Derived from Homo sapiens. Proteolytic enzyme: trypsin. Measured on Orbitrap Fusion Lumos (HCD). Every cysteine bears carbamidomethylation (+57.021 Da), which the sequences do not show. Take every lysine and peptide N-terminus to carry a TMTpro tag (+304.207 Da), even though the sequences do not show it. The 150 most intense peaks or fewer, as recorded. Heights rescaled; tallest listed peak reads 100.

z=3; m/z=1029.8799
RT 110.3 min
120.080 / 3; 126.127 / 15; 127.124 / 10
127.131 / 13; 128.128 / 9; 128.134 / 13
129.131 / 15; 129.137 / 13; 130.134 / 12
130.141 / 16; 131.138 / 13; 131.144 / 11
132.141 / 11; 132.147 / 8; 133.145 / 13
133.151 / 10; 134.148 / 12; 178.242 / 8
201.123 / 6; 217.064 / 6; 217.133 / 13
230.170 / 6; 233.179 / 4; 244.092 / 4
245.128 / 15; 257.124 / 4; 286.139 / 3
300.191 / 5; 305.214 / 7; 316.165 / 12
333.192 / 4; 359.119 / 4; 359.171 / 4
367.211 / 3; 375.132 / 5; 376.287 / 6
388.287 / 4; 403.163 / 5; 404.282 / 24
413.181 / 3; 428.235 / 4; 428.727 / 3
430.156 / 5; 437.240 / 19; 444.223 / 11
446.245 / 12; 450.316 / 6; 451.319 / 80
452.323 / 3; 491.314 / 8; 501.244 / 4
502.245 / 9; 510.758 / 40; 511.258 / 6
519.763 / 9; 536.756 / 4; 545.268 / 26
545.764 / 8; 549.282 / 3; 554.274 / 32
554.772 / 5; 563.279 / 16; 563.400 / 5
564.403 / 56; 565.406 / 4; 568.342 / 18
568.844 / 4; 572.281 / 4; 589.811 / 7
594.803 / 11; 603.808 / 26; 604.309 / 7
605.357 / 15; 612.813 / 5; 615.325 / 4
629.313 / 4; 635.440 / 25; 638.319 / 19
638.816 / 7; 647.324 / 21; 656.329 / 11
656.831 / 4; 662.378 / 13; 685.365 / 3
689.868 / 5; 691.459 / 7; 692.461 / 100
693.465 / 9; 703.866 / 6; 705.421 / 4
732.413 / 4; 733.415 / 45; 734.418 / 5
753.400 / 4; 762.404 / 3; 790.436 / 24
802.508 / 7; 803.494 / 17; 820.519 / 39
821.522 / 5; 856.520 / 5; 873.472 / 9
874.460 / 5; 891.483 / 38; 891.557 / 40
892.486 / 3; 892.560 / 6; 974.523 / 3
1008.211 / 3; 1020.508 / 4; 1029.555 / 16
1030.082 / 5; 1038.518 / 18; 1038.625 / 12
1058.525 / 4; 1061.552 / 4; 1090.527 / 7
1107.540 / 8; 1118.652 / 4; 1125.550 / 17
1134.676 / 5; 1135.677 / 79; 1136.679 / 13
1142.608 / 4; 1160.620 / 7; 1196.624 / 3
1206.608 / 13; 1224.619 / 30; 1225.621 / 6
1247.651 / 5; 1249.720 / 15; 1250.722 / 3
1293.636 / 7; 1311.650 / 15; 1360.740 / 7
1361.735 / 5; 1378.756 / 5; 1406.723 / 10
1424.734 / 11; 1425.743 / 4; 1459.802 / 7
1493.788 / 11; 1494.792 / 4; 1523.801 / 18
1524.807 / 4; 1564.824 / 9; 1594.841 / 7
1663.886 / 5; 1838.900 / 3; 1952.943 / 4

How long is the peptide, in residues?
25 residues.

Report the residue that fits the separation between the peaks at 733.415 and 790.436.
That is a gap of 57.021, so it matches glycine (G) (residue mass 57.021).

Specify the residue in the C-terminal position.
Residue: lysine (K).

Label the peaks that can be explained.
451.319: y1, 564.403: y2, 635.440: y3, 692.461: y4, 820.519: y5, 891.557: y6, 1038.625: y7, 1135.677: y8, 568.342: y8(2+), 1249.720: y9, 1378.756: y10, 1493.788: y11, 1564.824: y12, 1663.886: y13, 404.282: b1, 491.314: b2, 605.357: b3, 662.378: b4, 733.415: b5, 790.436: b6, 891.483: b7, 1038.518: b8, 1125.550: b9, 1224.619: b10, 1311.650: b11, 1424.734: b12, 1523.801: b13, 1594.841: b14, 1838.900: b16, 1952.943: b17, 803.494: y5-17, 1118.652: y8-17, 1360.740: y10-18, 873.472: b7-18, 874.460: b7-17, 974.523: b8-64, 1020.508: b8-18, 1061.552: b9-64, 1107.540: b9-18, 1160.620: b10-64, 1206.608: b10-18, 1247.651: b11-64, 1293.636: b11-18, 1406.723: b12-18, 1459.802: b13-64, 376.287: a1, 705.421: a5, 1196.624: a10, 201.123: int SL, 217.133: int PF-28, 244.092: int EN, 245.128: int PF, 257.124: int AQG, 286.139: int VAD, 300.191: int VSL, 316.165: int PFA, 359.119: int DEN, 359.171: int NPF, 430.156: int ADEN, 444.223: int PFAQ, 501.244: int PFAQG, 572.281: int PFAQGA, 120.080: immonium F, 305.214: cleaved tag, 126.127: reporter, 127.124: reporter, 127.131: reporter, 128.128: reporter, 128.134: reporter, 129.131: reporter, 129.137: reporter, 130.134: reporter, 130.141: reporter, 131.138: reporter, 131.144: reporter, 132.141: reporter, 132.147: reporter, 133.145: reporter, 133.151: reporter, 134.148: reporter, 452.323: y1 iso1, 565.406: y2 iso1, 568.844: y8(2+) iso1, 693.465: y4 iso1, 734.418: b5 iso1, 821.522: y5 iso1, 892.486: b7 iso1, 892.560: y6 iso1, 1136.679: y8 iso1, 1225.621: b10 iso1, 1250.722: y9 iso1, 1361.735: y10-18 iso1, 1425.743: b12 iso1, 1494.792: y11 iso1, 1524.807: b13 iso1

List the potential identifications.
1. VSNGAGTM[Oxidation]SVSLVADENPFAQGALK, probability 0.99

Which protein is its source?
Gelsolin (GSN, P06396), residues 303 to 327.

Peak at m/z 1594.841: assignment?
m/z 1594.841 is b14: the first 14 residues (VSNGAGTMSVSLVA), charge 1+.